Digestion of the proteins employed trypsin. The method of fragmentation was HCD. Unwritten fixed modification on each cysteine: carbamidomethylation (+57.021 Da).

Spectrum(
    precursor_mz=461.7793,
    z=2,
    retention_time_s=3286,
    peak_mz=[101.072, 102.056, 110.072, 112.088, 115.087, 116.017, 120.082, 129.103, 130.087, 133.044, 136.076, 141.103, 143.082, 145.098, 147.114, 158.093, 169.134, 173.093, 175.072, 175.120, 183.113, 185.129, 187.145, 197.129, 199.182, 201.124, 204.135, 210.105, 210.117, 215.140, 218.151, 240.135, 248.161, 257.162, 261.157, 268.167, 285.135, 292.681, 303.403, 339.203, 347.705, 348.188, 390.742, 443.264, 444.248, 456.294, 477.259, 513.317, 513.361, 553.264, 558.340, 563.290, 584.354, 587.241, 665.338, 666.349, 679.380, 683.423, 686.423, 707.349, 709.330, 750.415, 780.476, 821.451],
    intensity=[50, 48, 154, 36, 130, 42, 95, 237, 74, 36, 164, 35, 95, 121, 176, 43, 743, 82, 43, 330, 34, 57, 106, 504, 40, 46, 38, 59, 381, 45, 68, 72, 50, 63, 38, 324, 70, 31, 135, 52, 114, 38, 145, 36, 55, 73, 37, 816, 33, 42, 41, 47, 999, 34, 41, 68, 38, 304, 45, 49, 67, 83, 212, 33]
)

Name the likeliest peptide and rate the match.
#1 AAPVAPVAAR: 99%

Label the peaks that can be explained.
y1 +R: 175.12
y5: 513.32
y5++: 257.16
y6 +A: 584.35
y6++: 292.68
y7 +V: 683.42
y8 +P: 780.48
y8++: 390.74
b2 +AA: 143.08
b3 +P: 240.14
b4 +V: 339.20
y1-NH3: 158.09
a2: 115.09
internal-APV: 268.17
Imm-R-NH3: 112.09